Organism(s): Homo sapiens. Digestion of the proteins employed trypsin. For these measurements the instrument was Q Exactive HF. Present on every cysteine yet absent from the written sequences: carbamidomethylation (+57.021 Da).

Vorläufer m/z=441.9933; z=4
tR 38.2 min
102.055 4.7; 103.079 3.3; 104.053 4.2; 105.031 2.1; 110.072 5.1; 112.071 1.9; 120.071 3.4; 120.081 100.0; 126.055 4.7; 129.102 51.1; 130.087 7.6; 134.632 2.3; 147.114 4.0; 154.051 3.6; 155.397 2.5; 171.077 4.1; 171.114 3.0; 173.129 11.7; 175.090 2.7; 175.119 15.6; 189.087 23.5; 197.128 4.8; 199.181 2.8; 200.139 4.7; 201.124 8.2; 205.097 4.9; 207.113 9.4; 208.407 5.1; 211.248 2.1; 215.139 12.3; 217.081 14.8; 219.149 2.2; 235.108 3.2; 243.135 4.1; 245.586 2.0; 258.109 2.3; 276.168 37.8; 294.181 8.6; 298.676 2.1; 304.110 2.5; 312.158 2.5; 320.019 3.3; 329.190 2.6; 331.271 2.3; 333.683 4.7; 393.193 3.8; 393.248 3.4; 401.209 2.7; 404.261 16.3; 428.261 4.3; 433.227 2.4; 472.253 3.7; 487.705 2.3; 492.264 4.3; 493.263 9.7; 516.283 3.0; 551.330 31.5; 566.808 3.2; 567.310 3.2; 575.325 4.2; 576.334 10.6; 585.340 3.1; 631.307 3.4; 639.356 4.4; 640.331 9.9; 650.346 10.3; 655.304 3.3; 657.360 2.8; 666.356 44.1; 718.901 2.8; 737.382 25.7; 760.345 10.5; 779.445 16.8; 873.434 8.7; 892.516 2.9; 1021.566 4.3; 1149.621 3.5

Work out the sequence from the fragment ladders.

For precursor m/z 441.9933 and charge 4+: neutral mass 1763.944 Da.

y ladder, read from the C-terminal end, beginning with water plus a proton (19.018):
y1 175.119: +156.101 = R
y2 276.168: +101.049 = T
y3 404.261: +128.093 = K
y4 551.330: +147.069 = F
y5 666.356: +115.026 = D
y6 779.445: +113.089 = L/I
y7 892.516: +113.071 = L/I
y8 1021.566: +129.050 = E
y9 1149.621: +128.055 = Q
The gap from the last y ion to the whole peptide (MH+) is 615.33, which corresponds to residues left unassigned

b series from the N-terminal end, starting value H+ (1.007):
b2 201.124: +200.117 = possibly L/I + S, or T + V
b ion 873.434: +672.310 = residues left unassigned

From b 201.124, y 1149.621 and the neutral mass: 415.21 = residues left unassigned

These steps get as far as [200.117][415.21]QELLDFKTR, leaving the gaps open. I and L are not distinguished.

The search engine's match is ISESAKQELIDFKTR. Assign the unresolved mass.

- IS: calculated 200.116, observed 200.117
- ESAK: calculated 415.207, observed 415.21
Total: 1763.942 Da calculated, 1763.944 Da from the precursor.

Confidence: confident, 99%
Labelled peaks: 175.119 = y1, 276.168 = y2, 404.261 = y3, 551.330 = y4, 666.356 = y5, 333.683 = y5 2+, 779.445 = y6, 892.516 = y7, 1021.566 = y8, 1149.621 = y9, 575.325 = y9 2+, 639.356 = y10 2+, 201.124 = b2, 873.434 = b8, 566.808 = y9-NH3 2+, 312.158 = b3-H2O, 173.129 = a2, 189.087 = int(SE-CO), 200.139 = int(AK), 215.139 = int(EL-CO), 217.081 = int(SE), 243.135 = int(EL), 258.109 = int(QE), 102.055 = imm E, 120.081 = imm F, 567.310 = y9-NH3 2+ isotope